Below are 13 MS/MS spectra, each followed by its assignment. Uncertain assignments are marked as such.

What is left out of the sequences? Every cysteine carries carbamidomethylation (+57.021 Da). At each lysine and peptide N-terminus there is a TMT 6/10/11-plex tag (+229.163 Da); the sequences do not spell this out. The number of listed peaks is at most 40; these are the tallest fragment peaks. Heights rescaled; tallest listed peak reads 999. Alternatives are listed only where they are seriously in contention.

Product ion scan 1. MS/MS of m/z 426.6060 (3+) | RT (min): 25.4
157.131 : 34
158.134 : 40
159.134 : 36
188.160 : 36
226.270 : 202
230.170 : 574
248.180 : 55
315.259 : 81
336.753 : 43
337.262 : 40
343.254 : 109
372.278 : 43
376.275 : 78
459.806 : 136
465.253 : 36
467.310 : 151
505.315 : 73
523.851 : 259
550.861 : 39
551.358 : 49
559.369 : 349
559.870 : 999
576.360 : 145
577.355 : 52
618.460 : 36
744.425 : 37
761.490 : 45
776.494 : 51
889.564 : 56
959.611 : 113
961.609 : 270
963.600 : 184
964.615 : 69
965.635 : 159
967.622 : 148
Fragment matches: no ion series assigned
Match: no reliable match

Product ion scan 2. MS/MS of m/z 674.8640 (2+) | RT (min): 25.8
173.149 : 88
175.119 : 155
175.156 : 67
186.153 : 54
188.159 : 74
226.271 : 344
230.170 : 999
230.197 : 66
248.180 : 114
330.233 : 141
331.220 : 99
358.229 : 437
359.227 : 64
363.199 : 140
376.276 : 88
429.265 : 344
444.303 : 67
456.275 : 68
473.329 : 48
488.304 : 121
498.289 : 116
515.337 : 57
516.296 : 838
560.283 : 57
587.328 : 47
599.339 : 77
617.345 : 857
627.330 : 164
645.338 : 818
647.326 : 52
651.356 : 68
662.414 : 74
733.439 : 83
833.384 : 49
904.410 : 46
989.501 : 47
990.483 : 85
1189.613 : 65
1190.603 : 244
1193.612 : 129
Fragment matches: no ion series assigned
Match: no reliable match

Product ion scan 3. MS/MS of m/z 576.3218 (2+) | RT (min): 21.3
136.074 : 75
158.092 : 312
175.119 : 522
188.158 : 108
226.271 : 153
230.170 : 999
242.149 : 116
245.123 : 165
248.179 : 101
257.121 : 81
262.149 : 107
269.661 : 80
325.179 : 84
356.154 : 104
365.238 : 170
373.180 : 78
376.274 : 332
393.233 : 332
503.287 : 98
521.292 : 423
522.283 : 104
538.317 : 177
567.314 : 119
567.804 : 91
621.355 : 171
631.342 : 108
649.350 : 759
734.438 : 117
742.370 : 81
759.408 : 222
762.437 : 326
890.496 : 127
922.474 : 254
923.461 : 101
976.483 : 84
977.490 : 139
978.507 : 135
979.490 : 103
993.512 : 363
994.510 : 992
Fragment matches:
- y1 +R, 175.119
- y2 +S, 262.149
- y4 +LQ, 503.287
- y5 +Q, 631.342
- y6 +Q, 759.408
- b1 +Y, 393.233
- b2 +Q, 521.292
- b3 +Q, 649.350
- b4 +L, 762.437
- b5 +Q, 890.496
- y1-17, 158.092
- y2-17, 245.123
- y3-17, 373.180
- y6-17, 742.370
- a1, 365.238
- a3, 621.355
- a4, 734.438
- parent-18(2+), 567.314
- parent-17(2+), 567.804
- internal QL, 242.149
- Y immonium, 136.074
- tag ion, 230.170
Match: YQQLQSR (prob. 90%)
Formula: C47[13C]4H83N14[15N]O15 | Calculated mass: 1150.6298 Da | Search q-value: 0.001

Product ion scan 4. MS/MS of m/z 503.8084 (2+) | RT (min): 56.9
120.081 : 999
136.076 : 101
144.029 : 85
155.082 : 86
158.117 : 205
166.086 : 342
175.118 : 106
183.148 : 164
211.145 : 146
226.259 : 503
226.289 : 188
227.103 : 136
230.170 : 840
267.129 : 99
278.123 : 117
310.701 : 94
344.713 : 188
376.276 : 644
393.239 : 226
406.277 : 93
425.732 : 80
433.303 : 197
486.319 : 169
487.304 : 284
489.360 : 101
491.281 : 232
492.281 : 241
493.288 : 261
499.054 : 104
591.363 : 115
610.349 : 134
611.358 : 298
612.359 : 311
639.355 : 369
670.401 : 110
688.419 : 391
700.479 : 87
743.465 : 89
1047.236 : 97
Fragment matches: no ion series assigned
Match: no confident match

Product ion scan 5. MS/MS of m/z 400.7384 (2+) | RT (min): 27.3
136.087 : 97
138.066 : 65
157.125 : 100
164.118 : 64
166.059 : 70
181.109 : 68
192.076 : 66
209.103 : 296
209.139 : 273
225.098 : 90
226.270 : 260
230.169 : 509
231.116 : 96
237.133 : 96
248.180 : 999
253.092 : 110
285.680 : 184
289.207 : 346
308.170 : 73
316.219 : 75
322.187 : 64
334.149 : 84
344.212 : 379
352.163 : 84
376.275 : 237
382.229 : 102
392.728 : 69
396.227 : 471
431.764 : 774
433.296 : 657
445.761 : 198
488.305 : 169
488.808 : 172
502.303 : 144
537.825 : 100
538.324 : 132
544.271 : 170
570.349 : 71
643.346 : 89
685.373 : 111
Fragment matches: no ion series assigned
Match: unidentified

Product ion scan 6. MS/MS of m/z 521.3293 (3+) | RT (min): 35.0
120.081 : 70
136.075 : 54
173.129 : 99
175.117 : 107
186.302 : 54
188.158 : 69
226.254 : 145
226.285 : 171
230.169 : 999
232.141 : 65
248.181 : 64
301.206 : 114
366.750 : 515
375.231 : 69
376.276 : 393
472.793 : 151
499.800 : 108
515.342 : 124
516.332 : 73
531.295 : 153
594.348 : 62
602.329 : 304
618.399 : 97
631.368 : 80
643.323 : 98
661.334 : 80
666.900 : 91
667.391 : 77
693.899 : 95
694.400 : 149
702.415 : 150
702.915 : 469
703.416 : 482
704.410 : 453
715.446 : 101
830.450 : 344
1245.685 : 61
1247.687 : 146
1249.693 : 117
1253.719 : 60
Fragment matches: no ion series assigned
Match: unassigned

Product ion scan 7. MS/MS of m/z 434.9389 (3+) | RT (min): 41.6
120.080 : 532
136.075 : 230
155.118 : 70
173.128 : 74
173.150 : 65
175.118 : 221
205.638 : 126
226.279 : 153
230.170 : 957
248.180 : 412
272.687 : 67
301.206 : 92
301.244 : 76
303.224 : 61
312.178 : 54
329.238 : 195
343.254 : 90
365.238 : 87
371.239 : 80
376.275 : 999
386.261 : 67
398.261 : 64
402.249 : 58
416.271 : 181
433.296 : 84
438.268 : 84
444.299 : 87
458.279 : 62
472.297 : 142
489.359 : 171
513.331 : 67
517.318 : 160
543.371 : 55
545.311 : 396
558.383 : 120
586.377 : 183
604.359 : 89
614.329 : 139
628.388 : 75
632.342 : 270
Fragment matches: no ion series assigned
Match: none found

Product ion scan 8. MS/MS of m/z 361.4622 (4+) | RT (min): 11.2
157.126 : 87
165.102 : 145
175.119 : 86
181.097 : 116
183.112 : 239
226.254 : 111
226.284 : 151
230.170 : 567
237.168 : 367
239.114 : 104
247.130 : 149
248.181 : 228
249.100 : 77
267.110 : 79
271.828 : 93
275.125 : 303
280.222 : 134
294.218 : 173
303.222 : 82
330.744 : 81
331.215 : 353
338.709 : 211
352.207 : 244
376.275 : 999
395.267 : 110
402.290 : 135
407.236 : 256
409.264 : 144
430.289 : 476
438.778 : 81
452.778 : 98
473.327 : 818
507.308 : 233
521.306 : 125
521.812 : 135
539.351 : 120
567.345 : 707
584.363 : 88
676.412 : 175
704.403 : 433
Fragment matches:
- y1 +K, 376.275
- y2 +P, 473.327
- y2(2+), 237.168
- b1 +T, 331.215
- b2 +V, 430.289
- b3 +H, 567.345
- b4 +H, 704.403
- y3-18, 584.363
- a1, 303.222
- a2, 402.290
- a3, 539.351
- a4, 676.412
- internal HE-28, 239.114
- internal HH-28, 247.130
- internal HE-18, 249.100
- internal HE, 267.110
- internal HH, 275.125
- tag ion, 230.170
Match: TVHHHEPK (prob. 90%)
Formula: C59[13C]8H105N17[15N]2O16 | Calculated mass: 1441.8196 Da | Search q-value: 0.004

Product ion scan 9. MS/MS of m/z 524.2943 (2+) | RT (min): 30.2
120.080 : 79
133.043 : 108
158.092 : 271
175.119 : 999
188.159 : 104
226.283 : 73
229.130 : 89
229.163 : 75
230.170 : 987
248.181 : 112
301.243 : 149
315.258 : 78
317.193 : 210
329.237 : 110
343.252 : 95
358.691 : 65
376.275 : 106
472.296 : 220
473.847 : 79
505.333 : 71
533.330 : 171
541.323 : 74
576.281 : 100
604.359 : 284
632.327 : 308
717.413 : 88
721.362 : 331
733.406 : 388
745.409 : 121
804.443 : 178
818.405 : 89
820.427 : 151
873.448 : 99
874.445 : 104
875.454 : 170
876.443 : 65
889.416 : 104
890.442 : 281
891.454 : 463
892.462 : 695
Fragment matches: no ion series assigned
Match: none found

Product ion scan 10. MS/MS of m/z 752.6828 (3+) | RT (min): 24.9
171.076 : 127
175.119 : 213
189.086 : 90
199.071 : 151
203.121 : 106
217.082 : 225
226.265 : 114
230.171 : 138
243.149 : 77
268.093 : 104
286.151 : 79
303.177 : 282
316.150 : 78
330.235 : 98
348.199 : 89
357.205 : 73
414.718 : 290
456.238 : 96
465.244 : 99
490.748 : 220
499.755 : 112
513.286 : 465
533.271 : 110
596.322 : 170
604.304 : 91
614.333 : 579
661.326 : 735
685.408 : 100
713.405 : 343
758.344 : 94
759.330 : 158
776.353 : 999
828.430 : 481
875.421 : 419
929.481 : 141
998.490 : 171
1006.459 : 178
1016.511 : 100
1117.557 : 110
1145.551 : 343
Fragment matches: no ion series assigned
Match: not identified

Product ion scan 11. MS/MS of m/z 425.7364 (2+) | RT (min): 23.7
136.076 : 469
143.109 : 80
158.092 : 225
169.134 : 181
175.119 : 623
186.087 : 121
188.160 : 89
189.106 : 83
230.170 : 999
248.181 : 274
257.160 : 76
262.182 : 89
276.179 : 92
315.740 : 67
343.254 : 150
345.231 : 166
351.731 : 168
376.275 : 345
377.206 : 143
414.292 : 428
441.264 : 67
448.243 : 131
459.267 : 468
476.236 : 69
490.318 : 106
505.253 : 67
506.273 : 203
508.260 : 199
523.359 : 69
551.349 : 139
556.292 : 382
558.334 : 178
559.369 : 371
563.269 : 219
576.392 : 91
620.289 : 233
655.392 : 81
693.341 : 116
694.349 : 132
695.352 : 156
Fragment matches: no ion series assigned
Match: no reliable match

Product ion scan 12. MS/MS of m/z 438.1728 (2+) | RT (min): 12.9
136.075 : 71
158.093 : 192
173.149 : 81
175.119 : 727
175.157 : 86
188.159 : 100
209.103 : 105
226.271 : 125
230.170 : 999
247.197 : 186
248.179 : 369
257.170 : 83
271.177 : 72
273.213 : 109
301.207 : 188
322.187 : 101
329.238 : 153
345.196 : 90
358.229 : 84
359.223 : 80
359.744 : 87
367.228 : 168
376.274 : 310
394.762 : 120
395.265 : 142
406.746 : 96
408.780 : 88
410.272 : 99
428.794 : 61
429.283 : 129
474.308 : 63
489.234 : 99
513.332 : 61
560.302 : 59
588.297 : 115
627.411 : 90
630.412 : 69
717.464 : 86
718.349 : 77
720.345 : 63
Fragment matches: no ion series assigned
Match: unidentified

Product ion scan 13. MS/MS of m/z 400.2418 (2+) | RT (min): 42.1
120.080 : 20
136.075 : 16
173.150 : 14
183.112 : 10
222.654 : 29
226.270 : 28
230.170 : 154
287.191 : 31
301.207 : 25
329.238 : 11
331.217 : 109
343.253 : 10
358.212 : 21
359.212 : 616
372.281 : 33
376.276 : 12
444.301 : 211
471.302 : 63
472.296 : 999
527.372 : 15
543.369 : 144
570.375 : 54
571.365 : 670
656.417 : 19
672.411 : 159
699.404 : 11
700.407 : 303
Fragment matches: no ion series assigned
Match: no peptide assigned

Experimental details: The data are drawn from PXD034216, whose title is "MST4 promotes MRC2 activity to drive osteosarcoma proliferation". Species sampled: Homo sapiens. The study examines how the kinase MST4 drives osteosarcoma cell proliferation. SaOS-2 osteosarcoma cells overexpressing MST4 were compared with empty-vector control cells (three dish replicates each) by TMT-labelled quantitative proteomics, with follow-up PRM validation and siRNA knockdown of candidate proteins. Sample conditions: strain: SaOS-2; material: osteosarcoma cells; tmt mix: MST4 overexpression and empty vector control, three replicates each. enzyme=trypsin. MS/MS on Orbitrap Fusion, fragmentation by HCD.